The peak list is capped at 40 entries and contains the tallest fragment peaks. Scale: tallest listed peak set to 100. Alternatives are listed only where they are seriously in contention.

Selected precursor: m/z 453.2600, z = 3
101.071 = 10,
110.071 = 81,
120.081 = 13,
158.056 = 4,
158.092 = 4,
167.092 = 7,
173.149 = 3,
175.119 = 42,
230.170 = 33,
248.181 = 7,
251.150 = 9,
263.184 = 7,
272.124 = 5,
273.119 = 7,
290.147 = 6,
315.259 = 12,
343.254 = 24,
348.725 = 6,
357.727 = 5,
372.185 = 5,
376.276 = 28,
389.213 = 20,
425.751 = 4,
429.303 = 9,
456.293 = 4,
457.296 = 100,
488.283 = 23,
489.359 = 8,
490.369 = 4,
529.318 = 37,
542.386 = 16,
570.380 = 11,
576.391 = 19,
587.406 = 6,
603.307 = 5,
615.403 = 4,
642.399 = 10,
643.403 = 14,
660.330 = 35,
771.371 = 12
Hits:
1. [TMT6plex]-INIQGDVVDR, probability 99%
Modifications: a TMT 6/10/11-plex tag on the N-terminus
Explained intensity: 56%
Backbone bonds with an ion: 9 of 9
Precursor neutral mass: 1356.758 Da
Assignments:
101.071 imm. Q
158.092 y1-17
175.119 y1
230.170 intact tag
272.124 internal-GDV
273.119 y2-17
290.147 y2
315.259 a1
343.254 b1
372.185 y3-17
389.213 y3
429.303 a2
457.296 b2
488.283 y4
542.386 a3
570.380 b3
603.307 y5
660.330 y6

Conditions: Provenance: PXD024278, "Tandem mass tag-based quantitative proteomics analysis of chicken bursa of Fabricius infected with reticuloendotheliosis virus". Organism: Gallus gallus. Recorded for this sample: strain: specific-pathogen-free chicken; material: bursa of Fabricius; fraction: 8. The peptides come from proteins digested with trypsin. Instrument: Q Exactive Plus; fragmentation: HCD.